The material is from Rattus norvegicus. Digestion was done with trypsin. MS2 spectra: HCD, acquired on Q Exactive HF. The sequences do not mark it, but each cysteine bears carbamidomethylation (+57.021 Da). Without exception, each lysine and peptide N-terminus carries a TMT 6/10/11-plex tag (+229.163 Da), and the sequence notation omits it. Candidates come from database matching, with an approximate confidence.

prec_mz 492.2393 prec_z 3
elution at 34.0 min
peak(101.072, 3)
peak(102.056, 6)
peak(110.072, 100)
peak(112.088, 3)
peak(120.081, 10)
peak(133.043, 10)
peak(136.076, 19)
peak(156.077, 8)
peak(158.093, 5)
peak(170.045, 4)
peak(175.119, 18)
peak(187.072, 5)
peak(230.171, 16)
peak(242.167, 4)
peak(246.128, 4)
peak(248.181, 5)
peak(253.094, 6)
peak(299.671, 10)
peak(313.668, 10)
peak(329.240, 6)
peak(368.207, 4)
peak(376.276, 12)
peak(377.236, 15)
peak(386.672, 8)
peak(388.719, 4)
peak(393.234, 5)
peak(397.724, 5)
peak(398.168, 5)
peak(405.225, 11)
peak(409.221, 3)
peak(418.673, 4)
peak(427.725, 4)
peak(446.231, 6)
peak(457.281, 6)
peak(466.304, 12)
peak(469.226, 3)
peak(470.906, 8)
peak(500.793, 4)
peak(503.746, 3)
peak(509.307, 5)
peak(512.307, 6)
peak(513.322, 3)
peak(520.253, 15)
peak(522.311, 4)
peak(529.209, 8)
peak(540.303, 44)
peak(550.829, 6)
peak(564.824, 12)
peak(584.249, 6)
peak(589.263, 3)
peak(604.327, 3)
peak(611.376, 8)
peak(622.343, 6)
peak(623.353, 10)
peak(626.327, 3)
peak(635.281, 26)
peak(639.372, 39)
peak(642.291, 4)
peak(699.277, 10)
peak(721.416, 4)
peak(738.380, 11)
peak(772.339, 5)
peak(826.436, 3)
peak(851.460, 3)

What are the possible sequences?
FYVHN(deam)DM(ox)FR
Estimated confidence: 0.99
Could also be: none found

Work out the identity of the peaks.
| m/z | ion |
|---|---|
| 175.12 | y1 |
| 469.23 | y3 |
| 584.25 | y4 |
| 699.28 | y5 |
| 418.67 | y6++ |
| 377.24 | b1 |
| 540.30 | b2 |
| 639.37 | b3 |
| 388.72 | b4++ |
| 446.23 | b5++ |
| 503.75 | b6++ |
| 158.09 | y1-NH3 |
| 405.23 | y3-CH4SO |
| 520.25 | y4-CH4SO |
| 635.28 | y5-CH4SO |
| 772.34 | y6-CH4SO |
| 386.67 | y6-CH4SO++ |
| 642.29 | b8-NH3++ |
| 512.31 | a2 |
| 611.38 | a3 |
| 470.91 | parent-CH4SO+++ |
| 253.09 | HN(deam) internal |
| 110.07 | imm. H |
| 112.09 | imm. R-NH3 |
| 120.08 | imm. F |
| 136.08 | imm. Y |
| 230.17 | whole tag |

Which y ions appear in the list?
y1, y3, y4, y5 and y6.

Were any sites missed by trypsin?
None were missed.